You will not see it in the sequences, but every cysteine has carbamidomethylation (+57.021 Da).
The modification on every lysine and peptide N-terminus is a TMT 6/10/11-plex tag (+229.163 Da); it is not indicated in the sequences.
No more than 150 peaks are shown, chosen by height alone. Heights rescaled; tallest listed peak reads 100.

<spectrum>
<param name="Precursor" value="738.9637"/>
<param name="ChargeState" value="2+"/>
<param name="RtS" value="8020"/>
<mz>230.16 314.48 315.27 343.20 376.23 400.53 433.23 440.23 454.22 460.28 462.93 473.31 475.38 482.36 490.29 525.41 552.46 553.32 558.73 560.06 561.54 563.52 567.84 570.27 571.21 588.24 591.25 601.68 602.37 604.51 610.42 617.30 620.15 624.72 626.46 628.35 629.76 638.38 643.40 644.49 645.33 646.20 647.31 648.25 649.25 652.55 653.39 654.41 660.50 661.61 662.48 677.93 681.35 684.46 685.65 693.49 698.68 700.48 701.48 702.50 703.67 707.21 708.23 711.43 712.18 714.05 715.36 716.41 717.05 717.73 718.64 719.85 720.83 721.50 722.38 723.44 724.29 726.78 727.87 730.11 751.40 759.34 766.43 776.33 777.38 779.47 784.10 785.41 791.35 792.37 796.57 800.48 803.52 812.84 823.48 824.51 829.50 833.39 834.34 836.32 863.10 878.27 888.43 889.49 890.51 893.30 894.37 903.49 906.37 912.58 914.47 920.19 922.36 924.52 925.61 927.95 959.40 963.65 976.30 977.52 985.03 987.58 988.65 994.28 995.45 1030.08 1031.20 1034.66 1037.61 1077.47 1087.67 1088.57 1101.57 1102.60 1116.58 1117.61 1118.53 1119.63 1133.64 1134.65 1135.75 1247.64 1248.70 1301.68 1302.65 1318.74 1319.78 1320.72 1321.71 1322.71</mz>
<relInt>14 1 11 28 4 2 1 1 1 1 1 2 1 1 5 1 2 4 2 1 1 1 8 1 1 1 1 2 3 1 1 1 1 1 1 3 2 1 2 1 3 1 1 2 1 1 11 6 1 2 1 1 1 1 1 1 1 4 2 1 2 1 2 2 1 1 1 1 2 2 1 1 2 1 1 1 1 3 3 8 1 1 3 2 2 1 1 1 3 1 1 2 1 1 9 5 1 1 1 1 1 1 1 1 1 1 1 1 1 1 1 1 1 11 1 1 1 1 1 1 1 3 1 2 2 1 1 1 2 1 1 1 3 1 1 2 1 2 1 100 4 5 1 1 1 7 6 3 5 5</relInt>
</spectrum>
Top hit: LPITGLYNK
Assignment confidence: secure, 99%
Elemental formula: C64[13C]8H119N13[15N]2O17 | Monoisotopic mass: 1475.9117 Da | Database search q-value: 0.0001
Fragment matches:
315.27 → a1
343.20 → b1
376.23 → y1
473.31 → y2-17
490.29 → y2
553.32 → b3
567.84 → y8^2+
653.39 → y3
654.41 → b4
730.11 → precursor-18^2+
766.43 → y4
823.48 → y5
824.51 → b6
924.52 → y6
925.61 → y6 13C
987.58 → b7
988.65 → b7 13C
1037.61 → y7
1101.57 → b8
1102.60 → b8 13C
1117.61 → y8-17
1118.53 → y8-17 13C
1134.65 → y8
1135.75 → y8 13C

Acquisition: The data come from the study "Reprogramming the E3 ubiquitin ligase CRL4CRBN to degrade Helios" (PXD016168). Sample: Homo sapiens. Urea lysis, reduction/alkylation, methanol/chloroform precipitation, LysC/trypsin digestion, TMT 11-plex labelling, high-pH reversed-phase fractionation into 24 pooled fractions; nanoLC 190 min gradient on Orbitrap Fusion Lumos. Experimental condition: run type: fraction series; strain: Jurkat; material: cells; health: T-cell acute lymphoblastic leukemia cell line; time: 4 hours; tmt channels: vehicle (DMSO) x3, ALV1 1 µM, ALV2 1 µM; fraction: 6. The protease used was trypsin. Instrument: Orbitrap Fusion Lumos (fragmentation by CID). MS2 resolution: low (0.5 m/z tolerance).